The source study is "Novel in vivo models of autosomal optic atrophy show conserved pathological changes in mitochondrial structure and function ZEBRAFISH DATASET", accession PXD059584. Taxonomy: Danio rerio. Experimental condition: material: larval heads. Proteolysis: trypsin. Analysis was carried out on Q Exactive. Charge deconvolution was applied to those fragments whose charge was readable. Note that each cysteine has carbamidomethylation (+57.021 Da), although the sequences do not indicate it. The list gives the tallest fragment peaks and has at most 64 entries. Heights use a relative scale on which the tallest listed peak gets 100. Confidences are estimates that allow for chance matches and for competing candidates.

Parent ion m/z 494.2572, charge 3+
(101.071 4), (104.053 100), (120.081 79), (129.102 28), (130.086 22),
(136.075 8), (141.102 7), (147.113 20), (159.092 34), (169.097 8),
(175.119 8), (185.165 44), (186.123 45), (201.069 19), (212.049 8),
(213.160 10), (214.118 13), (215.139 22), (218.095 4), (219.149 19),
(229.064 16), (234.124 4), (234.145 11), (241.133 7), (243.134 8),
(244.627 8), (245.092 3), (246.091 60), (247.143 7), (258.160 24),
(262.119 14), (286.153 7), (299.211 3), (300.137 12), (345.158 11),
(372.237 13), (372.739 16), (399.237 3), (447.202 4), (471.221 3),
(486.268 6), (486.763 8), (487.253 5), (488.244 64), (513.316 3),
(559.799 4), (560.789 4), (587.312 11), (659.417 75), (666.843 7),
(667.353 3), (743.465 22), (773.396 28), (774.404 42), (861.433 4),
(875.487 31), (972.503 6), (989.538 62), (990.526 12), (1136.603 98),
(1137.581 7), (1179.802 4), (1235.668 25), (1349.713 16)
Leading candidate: MNVFNTDVRGLSK
Match probability: 0.99
Formula: C63H105N19O20S; Monoisotopic mass: 1479.7504 Da; Error: -0.4 ppm; Intensity explained: 61%; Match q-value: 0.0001; Source protein: Calcium-transporting ATPase (atp2a1, Q642Z0); Location: 452-464; Precursor neutral mass: 1479.750 Da
Fragment annotation:
(101.071 4) none, (104.053 100) Imm-M, (120.081 79) Imm-F, (129.102 28) y1-H2O, (130.086 22) y1-NH3,
(136.075 8) none, (141.102 7) none, (147.113 20) y1, (159.092 34) none, (169.097 8) none,
(175.119 8) none, (185.165 44) none, (186.123 45) int. NV-CO, (201.069 19) none, (212.049 8) none,
(213.160 10) none, (214.118 13) int. NV, (215.139 22) none, (218.095 4) a2, (219.149 19) int. VF-CO,
(229.064 16) b2-NH3, (234.124 4) int. FN-CO, (234.145 11) y2, (241.133 7) none, (243.134 8) none,
(244.627 8) none, (245.092 3) none, (246.091 60) b2, (247.143 7) int. VF, (258.160 24) none,
(262.119 14) int. FN, (286.153 7) none, (299.211 3) none, (300.137 12) none, (345.158 11) b3,
(372.237 13) none, (372.739 16) none, (399.237 3) none, (447.202 4) none, (471.221 3) none,
(486.268 6) y9-H2O++, (486.763 8) y9-NH3++, (487.253 5) none, (488.244 64) none, (513.316 3) none,
(559.799 4) y10-H2O++, (560.789 4) none, (587.312 11) none, (659.417 75) y6, (666.843 7) y12-NH3++,
(667.353 3) none, (743.465 22) none, (773.396 28) none, (774.404 42) none, (861.433 4) none,
(875.487 31) y8, (972.503 6) y9-NH3, (989.538 62) y9, (990.526 12) none, (1136.603 98) y10,
(1137.581 7) none, (1179.802 4) none, (1235.668 25) y11, (1349.713 16) y12